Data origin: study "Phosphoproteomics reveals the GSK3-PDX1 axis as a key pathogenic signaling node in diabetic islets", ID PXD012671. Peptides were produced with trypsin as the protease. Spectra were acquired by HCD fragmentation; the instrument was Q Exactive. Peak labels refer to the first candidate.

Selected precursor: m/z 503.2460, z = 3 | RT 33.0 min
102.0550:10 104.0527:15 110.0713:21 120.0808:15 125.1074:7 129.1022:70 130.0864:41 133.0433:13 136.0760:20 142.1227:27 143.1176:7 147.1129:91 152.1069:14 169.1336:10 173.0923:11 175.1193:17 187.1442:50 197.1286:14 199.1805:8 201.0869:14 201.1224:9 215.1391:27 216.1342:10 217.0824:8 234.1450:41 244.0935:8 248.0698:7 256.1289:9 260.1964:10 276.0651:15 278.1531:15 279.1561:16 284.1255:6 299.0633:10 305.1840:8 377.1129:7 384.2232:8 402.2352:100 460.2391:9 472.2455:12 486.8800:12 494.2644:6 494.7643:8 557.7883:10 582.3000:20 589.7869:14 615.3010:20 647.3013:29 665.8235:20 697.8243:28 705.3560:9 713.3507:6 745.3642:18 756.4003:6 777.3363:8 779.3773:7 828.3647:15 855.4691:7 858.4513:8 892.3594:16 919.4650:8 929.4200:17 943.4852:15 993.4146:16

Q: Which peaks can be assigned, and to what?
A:
- 147.1129: y1 +K
- 234.1450: y2 +S
- 305.1840: y3 +A
- 402.2352: y4 +P
- 919.4650: y8
- 460.2391: y8^2
- 589.7869: y10^2 +C(cam)V
- 647.3013: y11^2 +D
- 697.8243: y12^2 +T
- 215.1391: b2 +LT
- 129.1022: y1-H2O
- 130.0864: y1-NH3
- 216.1342: y2-H2O
- 384.2232: y4-H2O
- 756.4003: y7-CH4SO
- 855.4691: y8-CH4SO
- 557.7883: y10-CH4SO^2
- 615.3010: y11-CH4SO^2
- 665.8235: y12-CH4SO^2
- 197.1286: b2-H2O
- 187.1442: a2
- 217.0824: int(TD)
- 248.0698: int(DC(cam)-CO)
- 256.1289: int(PAS)
- 276.0651: int(DC(cam))
- 284.1255: int(DPA)
- 377.1129: int(TDC(cam))
- 104.0527: immonium M
- 133.0433: immonium C(cam)

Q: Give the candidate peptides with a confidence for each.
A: LTDC(cam)VVM(ox)RDPASK
Probability correct: 99%

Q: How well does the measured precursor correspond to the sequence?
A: Error in ppm: -0.6 (calculated m/z 503.2463).